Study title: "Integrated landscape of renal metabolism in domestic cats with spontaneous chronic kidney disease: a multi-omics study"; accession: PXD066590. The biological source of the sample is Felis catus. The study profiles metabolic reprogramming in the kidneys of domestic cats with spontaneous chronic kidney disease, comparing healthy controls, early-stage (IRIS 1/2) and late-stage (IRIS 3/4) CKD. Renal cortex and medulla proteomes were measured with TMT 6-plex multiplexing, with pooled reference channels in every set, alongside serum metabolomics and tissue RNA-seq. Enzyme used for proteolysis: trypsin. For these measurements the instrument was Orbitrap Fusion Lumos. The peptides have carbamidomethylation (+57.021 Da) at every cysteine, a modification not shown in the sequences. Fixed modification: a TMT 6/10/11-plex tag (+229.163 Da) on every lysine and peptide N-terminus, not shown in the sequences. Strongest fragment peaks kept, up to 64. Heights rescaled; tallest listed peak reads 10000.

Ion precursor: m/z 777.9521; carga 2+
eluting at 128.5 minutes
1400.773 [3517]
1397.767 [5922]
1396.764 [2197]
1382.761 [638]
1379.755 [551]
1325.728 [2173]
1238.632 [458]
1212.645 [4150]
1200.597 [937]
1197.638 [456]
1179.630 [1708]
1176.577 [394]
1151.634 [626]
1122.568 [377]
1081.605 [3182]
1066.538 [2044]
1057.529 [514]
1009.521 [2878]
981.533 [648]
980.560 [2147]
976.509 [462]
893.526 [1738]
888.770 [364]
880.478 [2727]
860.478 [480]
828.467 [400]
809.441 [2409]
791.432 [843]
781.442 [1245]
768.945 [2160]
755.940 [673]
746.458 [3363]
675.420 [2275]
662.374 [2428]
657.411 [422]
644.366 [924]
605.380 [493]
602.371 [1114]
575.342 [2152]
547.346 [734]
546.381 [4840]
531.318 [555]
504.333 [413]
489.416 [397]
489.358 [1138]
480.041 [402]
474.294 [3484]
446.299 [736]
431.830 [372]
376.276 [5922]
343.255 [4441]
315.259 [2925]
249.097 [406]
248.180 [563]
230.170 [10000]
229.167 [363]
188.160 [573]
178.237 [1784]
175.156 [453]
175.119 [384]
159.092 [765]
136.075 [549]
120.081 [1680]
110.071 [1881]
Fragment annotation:
m/z 376.276: y1 +K
m/z 489.358: y2 +L
m/z 546.381: y3 +G
m/z 675.420: y4 +E
m/z 746.458: y5 +A
m/z 893.526: y6 +F
m/z 980.560: y7 +S
m/z 1081.605: y8 +T
m/z 1212.645: y9 +M
m/z 343.255: b1 +L
m/z 474.294: b2 +M
m/z 575.342: b3 +T
m/z 662.374: b4 +S
m/z 809.441: b5 +F
m/z 880.478: b6 +A
m/z 1009.521: b7 +E
m/z 1066.538: b8 +G
m/z 1179.630: b9 +L
m/z 657.411: y4-H2O
m/z 644.366: b4-H2O
m/z 791.432: b5-H2O
m/z 315.259: a1
m/z 446.299: a2
m/z 547.346: a3
m/z 781.442: a5
m/z 981.533: a7
m/z 1151.634: a9
m/z 768.945: parent-H2O++
m/z 120.081: imm(F)
m/z 230.170: whole tag
Call: LMTSFAEGLK [very strong, 99%]
Modified residues: only the fixed ones | Chemical formula: C65[13C]8H121N13[15N]2O19S | Theoretical neutral mass: 1553.8893 Da | Error: +0.2 ppm | Protein: Apolipoprotein C-I (APOC1, P0DM82) | Residues: 62-71 | Observed mass: 1553.890 Da | Order not fixed by the main ion series: none